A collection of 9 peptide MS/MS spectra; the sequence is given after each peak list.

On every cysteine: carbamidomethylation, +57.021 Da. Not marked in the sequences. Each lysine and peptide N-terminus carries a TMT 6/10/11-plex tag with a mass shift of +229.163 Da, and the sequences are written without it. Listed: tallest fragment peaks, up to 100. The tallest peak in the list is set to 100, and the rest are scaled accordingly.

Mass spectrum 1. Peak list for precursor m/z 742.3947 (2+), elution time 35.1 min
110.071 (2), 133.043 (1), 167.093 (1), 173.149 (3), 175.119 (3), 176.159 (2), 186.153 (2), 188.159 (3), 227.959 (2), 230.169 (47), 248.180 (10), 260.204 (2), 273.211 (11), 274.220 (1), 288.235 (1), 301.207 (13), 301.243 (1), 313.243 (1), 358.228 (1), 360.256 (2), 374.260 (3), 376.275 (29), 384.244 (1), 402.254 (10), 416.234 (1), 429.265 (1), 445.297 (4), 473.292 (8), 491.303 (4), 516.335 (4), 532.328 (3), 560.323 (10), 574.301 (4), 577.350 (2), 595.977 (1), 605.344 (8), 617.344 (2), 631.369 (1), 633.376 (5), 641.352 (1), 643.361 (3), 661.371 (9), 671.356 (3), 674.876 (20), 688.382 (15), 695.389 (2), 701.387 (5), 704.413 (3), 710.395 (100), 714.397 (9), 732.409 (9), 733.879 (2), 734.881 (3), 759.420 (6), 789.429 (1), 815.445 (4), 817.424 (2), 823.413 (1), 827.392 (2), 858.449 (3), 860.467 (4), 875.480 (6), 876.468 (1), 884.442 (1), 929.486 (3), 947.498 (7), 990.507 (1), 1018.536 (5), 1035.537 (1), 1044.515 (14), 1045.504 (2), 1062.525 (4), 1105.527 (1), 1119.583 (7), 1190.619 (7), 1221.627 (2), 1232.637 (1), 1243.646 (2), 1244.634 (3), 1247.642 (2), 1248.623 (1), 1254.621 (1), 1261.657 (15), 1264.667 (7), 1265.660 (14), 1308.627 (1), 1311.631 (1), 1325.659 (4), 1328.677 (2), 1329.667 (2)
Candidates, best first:
  ATASTAM[+15.9949]NDK, high, 99%
PTMs: oxidation on M7
Precursor neutral mass: 1482.775 Da
Interpreted peaks:
whole tag: 230.169
a1: 273.211
b1: 301.207
a2: 374.260
y1: 376.275
b2-H2O: 384.244
b2: 402.254
a3: 445.297
b3: 473.292
y2: 491.303
a4: 532.328
b4: 560.323
y3: 605.344
a5: 633.376
b5-H2O: 643.361
b5: 661.371
y4-CH4SO: 688.382
a6: 704.413
p-CH4SO^2: 710.395
b6-H2O: 714.397
b6: 732.409
p-NH3^2: 733.879
y5-CH4SO: 759.420
b7-CH4SO: 815.445
y5: 823.413
y6-CH4SO: 860.467
b8-CH4SO: 929.486
y7-CH4SO: 947.498
y8-CH4SO: 1018.536
b9-CH4SO: 1044.515
y9-CH4SO: 1119.583

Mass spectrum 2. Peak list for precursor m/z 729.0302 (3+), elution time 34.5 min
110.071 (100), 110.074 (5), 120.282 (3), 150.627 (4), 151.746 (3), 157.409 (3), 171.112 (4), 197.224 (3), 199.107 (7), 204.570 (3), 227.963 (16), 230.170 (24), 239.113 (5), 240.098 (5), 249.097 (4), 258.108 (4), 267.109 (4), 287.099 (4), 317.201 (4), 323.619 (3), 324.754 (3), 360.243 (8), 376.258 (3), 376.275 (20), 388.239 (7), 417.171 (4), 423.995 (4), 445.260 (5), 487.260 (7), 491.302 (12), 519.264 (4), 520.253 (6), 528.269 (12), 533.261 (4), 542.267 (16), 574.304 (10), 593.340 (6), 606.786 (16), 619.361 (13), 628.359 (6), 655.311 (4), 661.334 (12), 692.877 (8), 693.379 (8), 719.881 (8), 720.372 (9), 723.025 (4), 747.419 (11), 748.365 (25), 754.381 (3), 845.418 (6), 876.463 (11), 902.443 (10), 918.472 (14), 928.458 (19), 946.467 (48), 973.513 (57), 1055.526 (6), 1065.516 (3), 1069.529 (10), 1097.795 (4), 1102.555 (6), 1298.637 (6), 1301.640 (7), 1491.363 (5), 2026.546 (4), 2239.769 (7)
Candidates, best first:
  SQESSPTHEPEQQDK, high, 99%
PTMs: only the fixed ones
Precursor neutral mass: 2184.069 Da
Interpreted peaks:
H immonium: 110.071
int PT-CO: 171.112
int PT: 199.107
whole tag: 230.170
int TH: 239.113
int QE-H2O: 240.098
int HE-H2O: 249.097
int QE: 258.108
int HE: 267.109
b1: 317.201
y1: 376.275
b2: 445.260
y6^2: 487.260
y2: 491.302
b8-H2O^2: 533.261
b8^2: 542.267
b3: 574.304
b9^2: 606.786
y3: 619.361
b10^2: 655.311
b4: 661.334
a5: 720.372
p-H2O^3: 723.025
y4: 747.419
b5: 748.365
b6: 845.418
y5: 876.463
a7: 918.472
b7-H2O: 928.458
b7: 946.467
y6: 973.513
b8-H2O: 1065.516
y7: 1102.555

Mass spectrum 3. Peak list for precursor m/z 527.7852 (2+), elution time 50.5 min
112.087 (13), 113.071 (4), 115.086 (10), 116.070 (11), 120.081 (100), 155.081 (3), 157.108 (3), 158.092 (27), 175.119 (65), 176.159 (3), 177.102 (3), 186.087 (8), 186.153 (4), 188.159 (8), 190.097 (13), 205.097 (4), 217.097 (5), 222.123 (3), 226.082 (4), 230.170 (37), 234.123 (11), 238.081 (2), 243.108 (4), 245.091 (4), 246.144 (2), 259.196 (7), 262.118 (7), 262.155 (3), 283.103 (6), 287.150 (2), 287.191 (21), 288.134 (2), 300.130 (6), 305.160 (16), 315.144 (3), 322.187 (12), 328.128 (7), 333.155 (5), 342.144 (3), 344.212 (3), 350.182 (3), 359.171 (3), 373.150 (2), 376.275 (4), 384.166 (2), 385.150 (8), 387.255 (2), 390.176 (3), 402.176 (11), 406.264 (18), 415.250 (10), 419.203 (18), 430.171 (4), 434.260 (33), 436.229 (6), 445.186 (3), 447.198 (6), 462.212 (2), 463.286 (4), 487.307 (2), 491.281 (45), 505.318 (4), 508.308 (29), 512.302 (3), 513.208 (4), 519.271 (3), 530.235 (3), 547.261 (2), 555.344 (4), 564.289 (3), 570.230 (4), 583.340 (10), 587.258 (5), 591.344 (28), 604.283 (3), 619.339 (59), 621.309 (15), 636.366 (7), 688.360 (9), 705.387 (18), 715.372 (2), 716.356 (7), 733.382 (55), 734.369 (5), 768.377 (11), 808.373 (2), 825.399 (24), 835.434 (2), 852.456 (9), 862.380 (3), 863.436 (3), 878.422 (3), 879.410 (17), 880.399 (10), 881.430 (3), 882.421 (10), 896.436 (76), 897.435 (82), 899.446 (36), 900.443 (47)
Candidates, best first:
  GFGQNFR, high, 99%
PTMs: only the fixed ones
Precursor neutral mass: 1053.556 Da
Interpreted peaks:
R-NH3 immonium: 112.087
F immonium: 120.081
y1-H2O: 157.108
y1-NH3: 158.092
y1: 175.119
int FG-CO: 177.102
int GQ: 186.087
int FG: 205.097
whole tag: 230.170
int NF-CO: 234.123
int QN: 243.108
a1: 259.196
int NF: 262.118
b1: 287.191
int GQN: 300.130
y2-NH3: 305.160
y2: 322.187
int FGQ: 333.155
int QNF: 390.176
a2: 406.264
y3-NH3: 419.203
b2: 434.260
y3: 436.229
int FGQN: 447.198
a3: 463.286
b3: 491.281
p-NH3^2: 519.271
y4-NH3: 547.261
y4: 564.289
a4: 591.344
y5-NH3: 604.283
b4: 619.339
y5: 621.309
a5: 705.387
b5-H2O: 715.372
b5-NH3: 716.356
b5: 733.382
y6: 768.377

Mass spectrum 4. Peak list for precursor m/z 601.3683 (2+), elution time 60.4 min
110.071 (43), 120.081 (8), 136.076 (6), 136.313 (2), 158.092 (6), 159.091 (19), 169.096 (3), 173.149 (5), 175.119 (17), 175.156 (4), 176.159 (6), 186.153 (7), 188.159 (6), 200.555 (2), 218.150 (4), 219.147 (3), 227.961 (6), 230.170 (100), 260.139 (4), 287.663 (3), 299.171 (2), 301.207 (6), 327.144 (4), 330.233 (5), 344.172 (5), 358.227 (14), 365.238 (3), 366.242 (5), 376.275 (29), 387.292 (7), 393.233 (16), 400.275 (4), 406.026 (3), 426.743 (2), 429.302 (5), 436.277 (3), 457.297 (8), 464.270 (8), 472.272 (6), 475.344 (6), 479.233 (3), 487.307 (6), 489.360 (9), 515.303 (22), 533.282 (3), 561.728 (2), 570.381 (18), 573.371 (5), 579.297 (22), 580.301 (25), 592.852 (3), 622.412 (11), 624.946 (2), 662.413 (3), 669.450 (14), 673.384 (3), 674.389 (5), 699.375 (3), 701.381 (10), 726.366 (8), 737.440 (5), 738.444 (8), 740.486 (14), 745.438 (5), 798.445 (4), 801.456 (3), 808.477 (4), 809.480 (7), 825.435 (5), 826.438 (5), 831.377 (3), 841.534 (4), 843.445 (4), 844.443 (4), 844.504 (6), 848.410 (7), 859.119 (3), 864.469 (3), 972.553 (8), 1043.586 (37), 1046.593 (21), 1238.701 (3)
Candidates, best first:
  QVIVATWR, high, 99%
PTMs: only the fixed ones
Precursor neutral mass: 1200.722 Da
Interpreted peaks:
y1-NH3: 158.092
W immonium: 159.091
y1: 175.119
whole tag: 230.170
a1: 330.233
y2-NH3: 344.172
b1: 358.227
a2: 429.302
b2: 457.297
y4: 533.282
b3: 570.381
p-NH3^2: 592.852
b4: 669.450
b5: 740.486
y6: 745.438
b6: 841.534
y7: 844.504

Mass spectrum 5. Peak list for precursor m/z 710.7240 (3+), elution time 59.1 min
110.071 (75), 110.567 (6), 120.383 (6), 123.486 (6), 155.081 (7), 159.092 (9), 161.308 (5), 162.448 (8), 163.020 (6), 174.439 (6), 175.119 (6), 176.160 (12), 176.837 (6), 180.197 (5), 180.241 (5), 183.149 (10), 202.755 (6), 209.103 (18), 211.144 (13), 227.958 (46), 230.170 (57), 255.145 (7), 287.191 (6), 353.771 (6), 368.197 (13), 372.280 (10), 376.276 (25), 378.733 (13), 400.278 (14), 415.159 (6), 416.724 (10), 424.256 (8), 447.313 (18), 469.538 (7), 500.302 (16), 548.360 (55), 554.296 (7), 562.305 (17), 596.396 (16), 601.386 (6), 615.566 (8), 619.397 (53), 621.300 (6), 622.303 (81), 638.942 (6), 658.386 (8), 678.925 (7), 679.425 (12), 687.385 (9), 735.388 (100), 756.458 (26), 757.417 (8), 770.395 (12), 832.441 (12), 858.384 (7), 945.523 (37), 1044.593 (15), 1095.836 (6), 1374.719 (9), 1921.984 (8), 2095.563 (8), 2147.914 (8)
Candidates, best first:
  YNDLPLVNSEHATAK, high, 99%
PTMs: only the fixed ones
Precursor neutral mass: 2129.150 Da
Interpreted peaks:
H immonium: 110.071
int LP-CO: 183.149
int HA: 209.103
int LP: 211.144
whole tag: 230.170
y1: 376.276
y5^2: 378.733
int PLVN: 424.256
y2: 447.313
y3: 548.360
y4-H2O: 601.386
y4: 619.397
b3: 622.303
b4: 735.388
y5: 756.458
b5: 832.441
b6: 945.523
b7: 1044.593
b10: 1374.719

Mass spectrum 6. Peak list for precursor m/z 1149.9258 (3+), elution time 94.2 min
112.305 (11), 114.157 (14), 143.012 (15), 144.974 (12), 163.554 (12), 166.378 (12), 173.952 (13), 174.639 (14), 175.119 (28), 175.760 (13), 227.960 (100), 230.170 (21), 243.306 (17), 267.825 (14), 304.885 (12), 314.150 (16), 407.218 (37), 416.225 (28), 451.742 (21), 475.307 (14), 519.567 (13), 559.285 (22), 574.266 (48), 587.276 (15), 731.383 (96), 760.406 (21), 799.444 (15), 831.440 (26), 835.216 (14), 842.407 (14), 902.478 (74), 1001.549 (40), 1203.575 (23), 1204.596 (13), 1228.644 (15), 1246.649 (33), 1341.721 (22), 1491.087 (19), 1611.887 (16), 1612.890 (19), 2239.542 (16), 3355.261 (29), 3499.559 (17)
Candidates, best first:
  ALSDGSAAVGSTIPSFLNVIDTNEQPPTFNR, fairly high, 90%
PTMs: only the fixed ones
Precursor neutral mass: 3446.756 Da
Interpreted peaks:
y1: 175.119
whole tag: 230.170
int PSFLN: 559.285
y6: 731.383
b6: 760.406
b7: 831.440
b8: 902.478
b9: 1001.549
y10: 1203.575
b12-H2O: 1228.644
b12: 1246.649
b13-H2O: 1341.721

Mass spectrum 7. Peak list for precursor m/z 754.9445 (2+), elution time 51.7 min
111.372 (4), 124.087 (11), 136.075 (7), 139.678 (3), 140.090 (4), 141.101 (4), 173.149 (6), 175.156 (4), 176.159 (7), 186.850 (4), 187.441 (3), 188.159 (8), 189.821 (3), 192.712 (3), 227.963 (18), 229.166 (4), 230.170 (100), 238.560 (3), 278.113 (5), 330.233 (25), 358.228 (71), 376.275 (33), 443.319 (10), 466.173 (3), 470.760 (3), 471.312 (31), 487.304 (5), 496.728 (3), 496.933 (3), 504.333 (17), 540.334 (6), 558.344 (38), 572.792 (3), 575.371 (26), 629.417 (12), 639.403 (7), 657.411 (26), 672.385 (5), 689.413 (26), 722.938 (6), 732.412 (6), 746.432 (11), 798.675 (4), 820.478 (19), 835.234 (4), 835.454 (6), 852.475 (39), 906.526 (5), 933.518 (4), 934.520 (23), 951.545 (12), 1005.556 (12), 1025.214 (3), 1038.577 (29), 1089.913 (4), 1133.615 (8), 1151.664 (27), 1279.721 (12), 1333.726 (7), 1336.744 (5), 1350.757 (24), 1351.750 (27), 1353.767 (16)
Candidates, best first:
  QISVYNAQK, high, 99%
PTMs: only the fixed ones
Precursor neutral mass: 1507.874 Da
Interpreted peaks:
Y immonium: 136.075
whole tag: 230.170
int YN: 278.113
a1: 330.233
b1: 358.228
y1: 376.275
a2: 443.319
b2: 471.312
y2-NH3: 487.304
y2: 504.333
b3-H2O: 540.334
b3: 558.344
y3: 575.371
a4: 629.417
b4-H2O: 639.403
b4: 657.411
y4-NH3: 672.385
y4: 689.413
p-NH3^2: 746.432
b5: 820.478
y5-NH3: 835.454
y5: 852.475
a6: 906.526
b6: 934.520
y6: 951.545
b7: 1005.556
y7: 1038.577
b8: 1133.615
y8: 1151.664

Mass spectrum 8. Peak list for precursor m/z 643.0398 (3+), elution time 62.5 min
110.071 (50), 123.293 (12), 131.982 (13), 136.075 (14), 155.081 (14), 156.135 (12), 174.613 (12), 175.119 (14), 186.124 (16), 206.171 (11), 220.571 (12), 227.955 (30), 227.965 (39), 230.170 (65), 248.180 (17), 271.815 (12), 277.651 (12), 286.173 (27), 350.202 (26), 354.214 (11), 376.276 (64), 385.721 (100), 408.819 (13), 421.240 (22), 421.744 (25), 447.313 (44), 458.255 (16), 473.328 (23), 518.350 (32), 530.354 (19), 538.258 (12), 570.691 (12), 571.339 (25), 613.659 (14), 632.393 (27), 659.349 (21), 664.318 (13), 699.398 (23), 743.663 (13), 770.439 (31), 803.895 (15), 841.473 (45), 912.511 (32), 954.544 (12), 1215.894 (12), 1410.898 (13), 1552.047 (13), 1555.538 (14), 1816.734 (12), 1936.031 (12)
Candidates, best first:
  NNLQAAALAAQNAAK, high, 99%
PTMs: only the fixed ones
Precursor neutral mass: 1926.098 Da
Interpreted peaks:
whole tag: 230.170
y1: 376.276
y2: 447.313
b2: 458.255
y3: 518.350
b3: 571.339
y4: 632.393
b4: 699.398
b5: 770.439
b6: 841.473
b7: 912.511

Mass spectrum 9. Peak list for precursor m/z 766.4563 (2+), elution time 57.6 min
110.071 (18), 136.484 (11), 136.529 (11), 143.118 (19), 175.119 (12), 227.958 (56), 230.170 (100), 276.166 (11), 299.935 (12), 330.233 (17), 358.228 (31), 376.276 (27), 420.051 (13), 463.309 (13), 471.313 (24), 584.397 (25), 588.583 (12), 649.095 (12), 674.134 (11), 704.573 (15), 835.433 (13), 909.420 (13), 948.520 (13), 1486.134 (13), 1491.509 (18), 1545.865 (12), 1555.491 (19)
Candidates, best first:
  QILLNEESK, high, 99%
PTMs: only the fixed ones
Precursor neutral mass: 1530.898 Da
Interpreted peaks:
whole tag: 230.170
a1: 330.233
b1: 358.228
y1: 376.276
y2: 463.309
b2: 471.313
b3: 584.397
y5: 835.433
y6: 948.520

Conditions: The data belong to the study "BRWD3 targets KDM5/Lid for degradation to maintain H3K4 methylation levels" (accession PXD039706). Sample species: Drosophila melanogaster. Sample conditions: material: embryos; time: 18-24 h after egg laying; extract: anti-HA immunoprecipitation; mixed conditions: BRWD3-HA IP and Oregon-R control IP, 3 replicates each. The protease here was trypsin. For these measurements the instrument was Orbitrap Fusion and fragmentation was done by HCD.